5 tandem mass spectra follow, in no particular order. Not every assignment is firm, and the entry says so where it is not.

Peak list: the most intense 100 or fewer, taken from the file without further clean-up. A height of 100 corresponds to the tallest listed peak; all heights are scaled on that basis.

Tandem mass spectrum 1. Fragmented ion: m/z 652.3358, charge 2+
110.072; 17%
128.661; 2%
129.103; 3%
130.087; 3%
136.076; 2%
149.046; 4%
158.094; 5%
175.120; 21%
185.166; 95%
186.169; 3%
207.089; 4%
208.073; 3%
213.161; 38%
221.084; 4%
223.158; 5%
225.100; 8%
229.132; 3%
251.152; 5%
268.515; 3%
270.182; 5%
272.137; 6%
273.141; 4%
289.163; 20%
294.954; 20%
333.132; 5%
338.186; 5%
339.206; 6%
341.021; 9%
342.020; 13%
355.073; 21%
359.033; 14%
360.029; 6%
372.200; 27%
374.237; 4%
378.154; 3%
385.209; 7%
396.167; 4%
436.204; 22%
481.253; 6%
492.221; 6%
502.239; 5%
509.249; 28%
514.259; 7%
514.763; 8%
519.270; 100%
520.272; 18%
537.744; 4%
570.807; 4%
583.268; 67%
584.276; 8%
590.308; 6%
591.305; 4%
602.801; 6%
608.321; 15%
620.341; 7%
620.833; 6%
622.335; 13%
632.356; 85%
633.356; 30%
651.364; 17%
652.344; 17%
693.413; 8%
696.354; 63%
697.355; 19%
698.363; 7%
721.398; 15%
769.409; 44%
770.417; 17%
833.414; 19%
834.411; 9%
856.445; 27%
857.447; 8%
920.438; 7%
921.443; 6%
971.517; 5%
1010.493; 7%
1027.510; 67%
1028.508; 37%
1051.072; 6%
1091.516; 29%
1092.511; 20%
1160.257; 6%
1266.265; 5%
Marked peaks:
H immonium	110.072
y1-NH3	158.094
y1	175.120
a2	185.166
a2 iso1	186.169
internal SH-H2O	207.089
b2	213.161
internal HL-CO	223.158
internal SH	225.100
internal HL	251.152
b3	270.182
y2-NH3	272.137
y2	289.163
internal SHL	338.186
y3-CH4SO	372.200
internal GNSH	396.167
y3	436.204
y4-CH4SO	519.270
y4-CH4SO iso1	520.272
y9-NH3++	537.744
y4	583.268
y4 iso1	584.276
b6-H2O	590.308
y10++	602.801
b6	608.321
y5-CH4SO	632.356
y5-CH4SO iso1	633.356
a7	693.413
y5	696.354
y5 iso1	697.355
y5 iso2	698.363
b7	721.398
y6-CH4SO	769.409
y6-CH4SO iso1	770.417
y6	833.414
y6 iso1	834.411
y7-CH4SO	856.445
y7-CH4SO iso1	857.447
y7	920.438
y7 iso1	921.443
y9-CH4SO	1027.510
y9-CH4SO iso1	1028.508
y9	1091.516
y9 iso1	1092.511
Rank 1: VLGNSHLFM[+15.9949]NR
Match confidence: 99%
Competing matches: n/a

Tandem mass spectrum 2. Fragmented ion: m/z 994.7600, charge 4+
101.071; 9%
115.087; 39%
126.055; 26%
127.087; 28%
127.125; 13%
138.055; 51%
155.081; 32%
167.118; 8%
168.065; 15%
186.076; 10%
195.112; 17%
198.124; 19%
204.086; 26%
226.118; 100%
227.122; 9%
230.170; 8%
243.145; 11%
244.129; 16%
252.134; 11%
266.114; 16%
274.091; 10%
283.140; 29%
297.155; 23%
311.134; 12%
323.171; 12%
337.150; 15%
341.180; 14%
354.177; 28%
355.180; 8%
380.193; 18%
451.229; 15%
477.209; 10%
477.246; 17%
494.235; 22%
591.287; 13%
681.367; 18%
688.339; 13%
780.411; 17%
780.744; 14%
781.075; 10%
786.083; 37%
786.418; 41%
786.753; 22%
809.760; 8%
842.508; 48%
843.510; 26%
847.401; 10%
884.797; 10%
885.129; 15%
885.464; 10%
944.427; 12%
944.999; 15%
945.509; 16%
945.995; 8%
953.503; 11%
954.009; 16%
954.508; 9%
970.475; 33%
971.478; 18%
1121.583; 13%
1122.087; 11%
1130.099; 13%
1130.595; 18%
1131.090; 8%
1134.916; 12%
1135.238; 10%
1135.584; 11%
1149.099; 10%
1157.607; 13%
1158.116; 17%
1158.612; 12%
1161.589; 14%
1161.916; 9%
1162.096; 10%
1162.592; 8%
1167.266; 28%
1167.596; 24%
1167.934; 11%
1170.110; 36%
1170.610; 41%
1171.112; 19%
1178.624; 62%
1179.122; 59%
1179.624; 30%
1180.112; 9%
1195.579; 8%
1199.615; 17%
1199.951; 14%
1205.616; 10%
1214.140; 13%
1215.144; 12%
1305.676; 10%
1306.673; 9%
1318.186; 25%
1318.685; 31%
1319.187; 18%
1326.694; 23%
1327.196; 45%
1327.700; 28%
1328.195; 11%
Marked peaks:
Q immonium	101.071
internal GP-CO	127.087
internal GP	155.081
internal PP-CO	167.118
internal PP	195.112
a2	198.124
b2	226.118
b2 iso1	227.122
y2	244.129
internal GPP	252.134
b3-NH3	266.114
b3	283.140
internal PQA	297.155
y3-H2O	323.171
y3	341.180
internal PQQ	354.177
internal PQQ iso1	355.180
b4	380.193
internal PQQP	451.229
b5	477.246
internal PPAGGN	494.235
y6	681.367
y23+++	786.083
y23+++ iso1	786.418
y23+++ iso2	786.753
y24+++	809.760
y26+++	884.797
y26+++ iso1	885.129
y26+++ iso2	885.464
y18-NH3++	944.999
y18-NH3++ iso1	945.509
y18++	953.503
y18++ iso1	954.009
y18++ iso2	954.508
b11	970.475
b11 iso1	971.478
y22-NH3++	1121.583
y22-NH3++ iso1	1122.087
y22++	1130.099
y22++ iso1	1130.595
y22++ iso2	1131.090
a13	1167.596
y23-NH3++	1170.110
y23-NH3++ iso1	1170.610
y23-NH3++ iso2	1171.112
y23++	1178.624
y23++ iso1	1179.122
y23++ iso2	1179.624
b13	1195.579
y24-NH3++	1205.616
y24++	1214.140
y26-NH3++	1318.186
y26-NH3++ iso1	1318.685
y26-NH3++ iso2	1319.187
y26++	1326.694
y26++ iso1	1327.196
y26++ iso2	1327.700
y26++ iso3	1328.195
Rank 1: PQGPPPPAGGNPQQPQAPPAGQPQGPPRPPQGGRPSRPPQ picked at isotope +1
Match confidence: 65%
Competing matches: PQGPPPPAGGNPQQPQ[+0.9840]APPAGQPQGPPRPPQGGRPSRPPQ (15%); PQGPPPPAGGNPQQ[+0.9840]PQAPPAGQPQGPPRPPQGGRPSRPPQ (5%)

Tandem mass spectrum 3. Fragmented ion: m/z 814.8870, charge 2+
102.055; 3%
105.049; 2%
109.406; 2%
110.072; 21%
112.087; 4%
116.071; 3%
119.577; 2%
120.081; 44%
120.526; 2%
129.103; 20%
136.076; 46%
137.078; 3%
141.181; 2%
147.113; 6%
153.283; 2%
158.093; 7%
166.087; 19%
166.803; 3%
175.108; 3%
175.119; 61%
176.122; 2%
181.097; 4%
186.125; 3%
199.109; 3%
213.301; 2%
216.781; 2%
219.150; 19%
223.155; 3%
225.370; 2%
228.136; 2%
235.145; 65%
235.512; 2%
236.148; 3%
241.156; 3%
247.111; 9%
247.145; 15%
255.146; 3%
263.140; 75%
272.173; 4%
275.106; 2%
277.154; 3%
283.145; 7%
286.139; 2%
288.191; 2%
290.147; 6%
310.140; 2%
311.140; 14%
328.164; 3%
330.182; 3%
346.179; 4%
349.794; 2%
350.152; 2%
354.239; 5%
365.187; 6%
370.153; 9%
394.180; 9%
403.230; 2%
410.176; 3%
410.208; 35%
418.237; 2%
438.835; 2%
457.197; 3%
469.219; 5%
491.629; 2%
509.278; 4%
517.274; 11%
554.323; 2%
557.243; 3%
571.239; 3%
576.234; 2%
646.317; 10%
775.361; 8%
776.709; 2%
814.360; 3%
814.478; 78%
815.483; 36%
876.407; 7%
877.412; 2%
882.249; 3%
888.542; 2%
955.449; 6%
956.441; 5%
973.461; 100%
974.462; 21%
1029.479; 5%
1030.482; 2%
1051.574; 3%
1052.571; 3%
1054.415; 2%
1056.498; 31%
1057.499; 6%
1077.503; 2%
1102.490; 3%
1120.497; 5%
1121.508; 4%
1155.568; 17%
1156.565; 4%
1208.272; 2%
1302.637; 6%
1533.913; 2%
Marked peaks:
E immonium	102.055
R-NH3 immonium	112.087
F immonium	120.081
Y immonium	136.076
Y immonium iso1	137.078
y1-NH3	158.093
y1	175.119
y1 iso1	176.122
internal PT-H2O	181.097
internal PT	199.109
internal FV-CO	219.150
internal NI	228.136
a2	235.145
a2 iso1	236.148
internal VM[+15.9949]	247.111
internal FV	247.145
b2	263.140
internal YF-CO	283.145
y2	290.147
internal YF	311.140
internal FVM[+15.9949]	394.180
y3	403.230
b3	410.208
internal PTEE	457.197
b4	509.278
y4	517.274
internal YFVM[+15.9949]	557.243
internal PTEEN	571.239
y5	646.317
y6	775.361
y7	876.407
y7 iso1	877.412
y8-H2O	955.449
y8	973.461
y8 iso1	974.462
y9-CH4SO	1056.498
y9-CH4SO iso1	1057.499
y9-H2O	1102.490
y9	1120.497
y9 iso1	1121.508
y10-CH4SO	1155.568
y10-CH4SO iso1	1156.565
y11-CH4SO	1302.637
Rank 1: VYFVM[+15.9949]PTEENIDR
Match confidence: 99%
Competing matches: n/a

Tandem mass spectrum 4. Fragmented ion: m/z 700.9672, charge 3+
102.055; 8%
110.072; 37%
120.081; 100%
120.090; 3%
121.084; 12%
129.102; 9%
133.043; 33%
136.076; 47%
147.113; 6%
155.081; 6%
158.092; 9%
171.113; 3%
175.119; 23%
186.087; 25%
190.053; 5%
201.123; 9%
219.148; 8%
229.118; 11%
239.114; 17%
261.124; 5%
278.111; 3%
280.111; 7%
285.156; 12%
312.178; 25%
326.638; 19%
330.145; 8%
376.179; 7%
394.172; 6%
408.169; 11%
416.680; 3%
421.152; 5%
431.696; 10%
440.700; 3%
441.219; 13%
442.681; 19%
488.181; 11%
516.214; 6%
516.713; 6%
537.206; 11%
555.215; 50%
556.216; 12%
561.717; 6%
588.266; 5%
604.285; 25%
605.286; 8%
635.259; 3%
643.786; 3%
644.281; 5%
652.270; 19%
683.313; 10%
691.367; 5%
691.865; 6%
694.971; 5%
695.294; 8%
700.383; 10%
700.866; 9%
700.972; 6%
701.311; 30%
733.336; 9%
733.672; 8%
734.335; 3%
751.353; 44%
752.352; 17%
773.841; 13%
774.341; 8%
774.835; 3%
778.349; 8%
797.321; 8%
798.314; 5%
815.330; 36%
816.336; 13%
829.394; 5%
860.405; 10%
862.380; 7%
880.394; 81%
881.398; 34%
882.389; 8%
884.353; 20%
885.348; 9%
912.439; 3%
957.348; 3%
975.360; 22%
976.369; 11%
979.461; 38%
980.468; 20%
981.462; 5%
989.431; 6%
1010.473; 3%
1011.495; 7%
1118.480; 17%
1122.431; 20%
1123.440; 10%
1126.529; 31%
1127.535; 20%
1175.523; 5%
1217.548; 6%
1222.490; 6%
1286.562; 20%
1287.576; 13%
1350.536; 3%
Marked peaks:
E immonium	102.055
H immonium	110.072
F immonium	120.081
F immonium iso1	121.084
C(cam) immonium	133.043
Y immonium	136.076
y1-NH3	158.092
y1	175.119
internal VE-CO	201.123
internal VE	229.118
b2	239.114
internal PY	261.124
b5++	278.111
y2	312.178
b6++	326.638
y5++	376.179
b7++	408.169
internal PYC[+57.0215]	421.152
y6-H2O++	431.696
y6++	440.700
y3	441.219
b8++	488.181
b5-H2O	537.206
b5	555.215
b5 iso1	556.216
b9++	561.717
y4	604.285
y4 iso1	605.286
y9++	643.786
b6	652.270
prec-H2O+++	694.971
prec-NH3+++	695.294
y5-H2O	733.336
y5-H2O iso1	734.335
y5	751.353
y5 iso1	752.352
y11++	773.841
y11++ iso1	774.341
b7-H2O	797.321
b7-NH3	798.314
b7	815.330
b7 iso1	816.336
y6-H2O	862.380
y6	880.394
y6 iso1	881.398
b8-H2O	957.348
b8	975.360
b8 iso1	976.369
y7	979.461
y7 iso1	980.468
b9	1122.431
b9 iso1	1123.440
y8	1126.529
y8 iso1	1127.535
y9	1286.562
y9 iso1	1287.576
b11	1350.536
Rank 1: HTSNDPYC[+57.0215]FVEFYEHR
Match confidence: 99%
Competing matches: n/a

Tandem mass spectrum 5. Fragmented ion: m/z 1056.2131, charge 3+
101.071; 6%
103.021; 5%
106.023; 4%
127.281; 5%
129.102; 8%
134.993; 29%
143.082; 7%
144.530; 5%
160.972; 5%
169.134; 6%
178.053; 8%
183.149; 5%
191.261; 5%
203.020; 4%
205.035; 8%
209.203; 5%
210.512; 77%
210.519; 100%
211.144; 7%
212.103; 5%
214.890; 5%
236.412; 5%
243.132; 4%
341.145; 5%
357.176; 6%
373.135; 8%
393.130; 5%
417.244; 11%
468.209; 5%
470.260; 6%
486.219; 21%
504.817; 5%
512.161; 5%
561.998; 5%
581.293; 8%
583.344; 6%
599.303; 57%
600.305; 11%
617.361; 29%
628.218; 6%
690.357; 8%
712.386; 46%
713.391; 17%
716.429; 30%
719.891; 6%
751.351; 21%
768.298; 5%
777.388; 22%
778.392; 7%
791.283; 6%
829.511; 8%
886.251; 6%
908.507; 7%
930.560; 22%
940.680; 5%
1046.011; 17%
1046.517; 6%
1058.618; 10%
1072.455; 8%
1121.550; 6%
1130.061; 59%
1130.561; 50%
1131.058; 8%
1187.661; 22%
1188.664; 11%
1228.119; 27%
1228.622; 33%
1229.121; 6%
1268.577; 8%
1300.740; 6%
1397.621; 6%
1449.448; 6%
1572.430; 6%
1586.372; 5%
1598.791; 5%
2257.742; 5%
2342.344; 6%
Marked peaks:
Q immonium	101.071
y1-H2O	129.102
internal AA	143.082
internal IP-CO	183.149
internal IP	211.144
internal IE	243.132
internal DQI	357.176
b3	373.135
y5	417.244
b4-H2O	468.209
internal DQIL	470.260
b4	486.219
b5-H2O	581.293
b5	599.303
b5 iso1	600.305
y7	617.361
b6	712.386
b6 iso1	713.391
y8	716.429
y9	829.511
b8	908.507
y10	930.560
y21++	1046.011
y21++ iso1	1046.517
y11	1058.618
y23-NH3++	1121.550
y23++	1130.061
y23++ iso1	1130.561
y23++ iso2	1131.058
y12	1187.661
y12 iso1	1188.664
y25++	1228.119
y25++ iso1	1228.622
y25++ iso2	1229.121
y13	1300.740
Rank 1: EDQILIPVPAPAGGDDDYIEQTLVTVAAAGK
Match confidence: 90%
Competing matches: n/a

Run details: Biological source: Homo sapiens. Note that fragmentation was by HCD.